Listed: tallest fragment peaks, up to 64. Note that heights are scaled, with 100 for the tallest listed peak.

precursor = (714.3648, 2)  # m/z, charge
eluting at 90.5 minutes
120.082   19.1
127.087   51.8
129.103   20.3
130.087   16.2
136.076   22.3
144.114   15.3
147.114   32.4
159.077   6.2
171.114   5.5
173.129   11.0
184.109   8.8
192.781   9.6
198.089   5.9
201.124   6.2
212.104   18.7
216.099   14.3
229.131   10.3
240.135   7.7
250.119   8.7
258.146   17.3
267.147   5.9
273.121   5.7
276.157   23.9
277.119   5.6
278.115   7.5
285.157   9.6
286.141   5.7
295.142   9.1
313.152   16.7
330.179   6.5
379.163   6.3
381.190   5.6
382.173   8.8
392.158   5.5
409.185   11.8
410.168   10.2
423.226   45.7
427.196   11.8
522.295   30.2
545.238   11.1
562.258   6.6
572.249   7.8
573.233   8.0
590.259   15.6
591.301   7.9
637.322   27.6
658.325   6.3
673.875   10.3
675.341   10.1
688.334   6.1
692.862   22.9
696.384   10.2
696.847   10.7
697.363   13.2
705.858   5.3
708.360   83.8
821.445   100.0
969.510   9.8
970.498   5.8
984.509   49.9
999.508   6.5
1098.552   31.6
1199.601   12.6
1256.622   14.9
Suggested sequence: (+43.01)-KGTNYLADVFEK
Conf.: 99%
Runners-up: none
Modifications: carbamylation on the N-terminus
Elemental formula: C64H98N16O21
Theoretical neutral mass: 1426.7092 Da
Bonds covered: 11 of 11
Protein: Protein S100-A7 (S100A7, P31151)
Protein positions: 50-61
Protein's organism: Homo sapiens
Observed mass: 1426.715 Da
Stretches of unproven order: none
Peak identities:
147.114	y1
276.157	y2
423.226	y3
522.295	y4
637.322	y5
708.360	y6
821.445	y7
984.509	y8
1098.552	y9
1199.601	y10
1256.622	y11
229.131	b2
330.179	b3
129.103	y1-H2O
130.087	y1-NH3
258.146	y2-H2O
591.301	y10-H2O++
212.104	b2-NH3
313.152	b3-NH3
427.196	b4-NH3
590.259	b5-NH3
144.114	a1
705.858	parent-NH3++
159.077	int(GT)
198.089	int(TN-H2O)
216.099	int(TN)
250.119	int(NY-CO)
273.121	int(GTN)
277.119	int(FE)
278.115	int(NY)
286.141	int(ADV)
379.163	int(TNY)
120.082	immonium F
136.076	immonium Y

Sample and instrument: Organism: Homo sapiens. Recorded for this sample: material: saliva; clinical group: healthy; fraction: 5. Protease for the digest: trypsin. Peptide fragmentation: HCD.